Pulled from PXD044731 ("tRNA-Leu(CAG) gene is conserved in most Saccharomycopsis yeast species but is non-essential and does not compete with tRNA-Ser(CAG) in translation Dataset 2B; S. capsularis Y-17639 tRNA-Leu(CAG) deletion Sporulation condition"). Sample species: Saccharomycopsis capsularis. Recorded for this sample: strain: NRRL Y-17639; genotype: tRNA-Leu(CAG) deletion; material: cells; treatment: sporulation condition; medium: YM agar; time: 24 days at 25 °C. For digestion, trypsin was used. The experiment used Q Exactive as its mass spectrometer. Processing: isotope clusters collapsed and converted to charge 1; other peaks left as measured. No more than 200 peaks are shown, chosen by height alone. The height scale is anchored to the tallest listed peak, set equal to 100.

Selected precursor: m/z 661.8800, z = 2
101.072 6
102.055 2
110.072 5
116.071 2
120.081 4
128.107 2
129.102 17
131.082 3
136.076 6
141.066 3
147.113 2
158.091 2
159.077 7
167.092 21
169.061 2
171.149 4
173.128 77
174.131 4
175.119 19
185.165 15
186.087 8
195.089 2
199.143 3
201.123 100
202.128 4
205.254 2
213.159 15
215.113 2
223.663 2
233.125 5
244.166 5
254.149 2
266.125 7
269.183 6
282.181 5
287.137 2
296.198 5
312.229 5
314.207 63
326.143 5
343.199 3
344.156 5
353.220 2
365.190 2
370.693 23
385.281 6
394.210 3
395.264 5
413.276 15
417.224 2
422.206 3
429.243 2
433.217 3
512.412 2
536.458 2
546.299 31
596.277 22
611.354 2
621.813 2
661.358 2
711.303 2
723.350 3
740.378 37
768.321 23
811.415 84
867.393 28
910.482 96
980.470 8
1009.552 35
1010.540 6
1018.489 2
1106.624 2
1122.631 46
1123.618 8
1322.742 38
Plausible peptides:
#1 TVLVVAH[Carbamidomethyl]GNSLR (75%)
#2 anything else (25%)
Precursor neutral mass: 1321.745 Da
Peaks accounted for: imm(H) 110.072, y1-NH3 158.091, internal VV-CO 171.149, a2 173.128, a2 isotope 174.131, y1 175.119, internal VL-CO 185.165, internal VV 199.143, b2 201.123, b2 isotope 202.128, internal VL 213.159, internal AH[Carbamidomethyl] 266.125, b3-H2O 296.198, internal VLV 312.229, b3 314.207, internal VAH[Carbamidomethyl] 365.190, y6^2 370.693, a4 385.281, b4-H2O 395.264, b4 413.276, y5 546.299, y11^2 611.354, y6-NH3 723.350, y6 740.378, y7 811.415, y8 910.482, y9 1009.552, y10 1122.631, precursor 1322.742